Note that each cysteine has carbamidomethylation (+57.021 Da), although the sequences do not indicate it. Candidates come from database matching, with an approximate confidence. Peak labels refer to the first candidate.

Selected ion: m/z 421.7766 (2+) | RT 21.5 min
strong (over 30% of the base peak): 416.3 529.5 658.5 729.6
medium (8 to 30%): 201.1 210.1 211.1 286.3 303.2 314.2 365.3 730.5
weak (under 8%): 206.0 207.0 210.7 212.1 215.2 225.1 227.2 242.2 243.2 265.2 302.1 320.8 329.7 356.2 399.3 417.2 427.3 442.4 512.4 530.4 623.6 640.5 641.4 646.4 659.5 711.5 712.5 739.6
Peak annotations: 729.6 -> y6 | 658.5 -> y5 | 529.5 -> y4 | 416.3 -> y3 | 314.2 -> b3 | 303.2 -> y2 | 286.3 -> a3 or y2-NH3 | 730.5 -> y6 isotope | 365.3 -> y6++ | 659.5 -> y5 isotope | 712.5 -> y6-NH3 | 711.5 -> y6-H2O | 329.7 -> y5++ | 530.4 -> y4 isotope | 427.3 -> b4 | 265.2 -> y4++ | 417.2 -> y3 isotope
ID: IAEIIKR [0.50]; else LAELLKR [0.50]
Neutral mass: 841.539 Da

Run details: Protein digestion was performed with trypsin. The fragments were produced by HCD. Fragment tolerance: 0.5 m/z.